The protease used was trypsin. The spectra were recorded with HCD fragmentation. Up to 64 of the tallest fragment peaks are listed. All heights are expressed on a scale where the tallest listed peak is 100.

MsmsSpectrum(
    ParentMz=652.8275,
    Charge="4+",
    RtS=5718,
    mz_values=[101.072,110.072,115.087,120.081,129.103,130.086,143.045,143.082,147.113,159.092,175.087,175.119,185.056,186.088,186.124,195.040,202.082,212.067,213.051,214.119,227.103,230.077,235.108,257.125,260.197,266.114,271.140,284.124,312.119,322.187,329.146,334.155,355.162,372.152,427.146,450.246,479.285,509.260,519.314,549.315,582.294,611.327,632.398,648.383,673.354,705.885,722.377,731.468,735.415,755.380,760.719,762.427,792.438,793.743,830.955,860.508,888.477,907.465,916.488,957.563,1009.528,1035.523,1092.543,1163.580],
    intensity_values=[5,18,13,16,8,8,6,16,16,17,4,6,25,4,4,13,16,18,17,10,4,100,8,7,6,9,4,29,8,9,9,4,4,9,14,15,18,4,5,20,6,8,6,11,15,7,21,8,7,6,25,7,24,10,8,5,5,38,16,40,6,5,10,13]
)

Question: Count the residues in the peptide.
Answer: 23 residues in total.

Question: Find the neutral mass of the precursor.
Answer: With 1.00728 as the proton mass, (m/z − 1.00728) × 4 = 2607.281 Da.

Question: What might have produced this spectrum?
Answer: {"DNVDFWGNHLTQSHPEVLGTTIK": "99%"}

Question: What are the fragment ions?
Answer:
imm Q	101.072
imm H	110.072
imm F	120.081
y1-H2O	129.103
y1-NH3	130.086
y1	147.113
imm W	159.092
internal NV-CO	186.124
a2	202.082
b2-H2O	212.067
b2-NH3	213.051
internal NV	214.119
internal PE	227.103
b2	230.077
y2	260.197
b3-NH3	312.119
b3	329.146
internal FW	334.155
b4-NH3	427.146
y9++	479.285
y5	519.314
y17+++	611.327
y6	632.398
y18+++	673.354
y13++	705.885
y19+++	722.377
y7	731.468
y20+++	760.719
y14++	762.427
y21+++	793.743
y15++	830.955
y8	860.508
y17++	916.488
y9	957.563
y18++	1009.528

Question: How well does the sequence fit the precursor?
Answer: With a calculated m/z of 652.8252, the error comes to +3.5 ppm.

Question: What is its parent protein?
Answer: Zinc finger protein 518A (ZNF518A, Q6AHZ1), residues 574 to 596.

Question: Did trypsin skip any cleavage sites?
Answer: No site was missed.

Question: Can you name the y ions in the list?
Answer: y1, y2, y5, y6, y7, y8, y9, y13, y14, y15, y17, y18, y19, y20 and y21.